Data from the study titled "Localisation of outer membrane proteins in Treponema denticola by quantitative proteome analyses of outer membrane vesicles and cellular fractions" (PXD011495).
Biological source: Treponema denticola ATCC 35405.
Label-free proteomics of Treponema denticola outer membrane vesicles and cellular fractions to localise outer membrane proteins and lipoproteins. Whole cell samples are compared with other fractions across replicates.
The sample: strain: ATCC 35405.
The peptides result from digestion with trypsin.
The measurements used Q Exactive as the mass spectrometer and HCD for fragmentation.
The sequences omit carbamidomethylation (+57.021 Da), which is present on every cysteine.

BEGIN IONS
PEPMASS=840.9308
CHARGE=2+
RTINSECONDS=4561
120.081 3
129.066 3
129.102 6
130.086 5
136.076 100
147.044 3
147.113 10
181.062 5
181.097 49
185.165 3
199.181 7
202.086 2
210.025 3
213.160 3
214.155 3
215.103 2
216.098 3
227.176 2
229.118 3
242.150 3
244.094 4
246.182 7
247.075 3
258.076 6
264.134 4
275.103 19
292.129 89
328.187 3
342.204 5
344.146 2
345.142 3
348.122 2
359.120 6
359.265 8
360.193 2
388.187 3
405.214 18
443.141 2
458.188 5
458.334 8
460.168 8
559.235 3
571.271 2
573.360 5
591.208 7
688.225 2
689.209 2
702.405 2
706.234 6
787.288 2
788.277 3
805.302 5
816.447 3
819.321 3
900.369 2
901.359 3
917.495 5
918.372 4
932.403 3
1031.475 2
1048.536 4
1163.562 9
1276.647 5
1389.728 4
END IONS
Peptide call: YQLIDMTNEDVLVK
P(correct): 0.99
Mods: none; Calculated monoisotopic mass: 1679.8440 Da; Precursor mass error: +1.8 ppm; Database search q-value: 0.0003; Precursor neutral mass: 1679.847 Da; Order not shown by the fragments: Y1-Q2
Annotated peaks:
129.102 y1-H2O
130.086 y1-NH3
136.076 immonium Y
147.113 y1
185.165 internal VL-CO
199.181 internal LI-CO
213.160 internal VL
214.155 internal QL-CO
215.103 internal DV
216.098 internal TN
227.176 internal LI
229.118 internal ID
242.150 internal QL
244.094 internal NE
246.182 y2
247.075 internal DM
264.134 a2
275.103 b2-NH3
292.129 b2
328.187 internal DVL
342.204 internal LID
344.146 internal EDV
345.142 internal TNE
348.122 internal DMT
359.120 internal NED
359.265 y3
388.187 b3-NH3
405.214 b3
458.188 internal NEDV
458.334 y4
460.168 internal TNED
573.360 y5
702.405 y6
816.447 y7
917.495 y8
1048.536 y9
1163.562 y10
1276.647 y11
1389.728 y12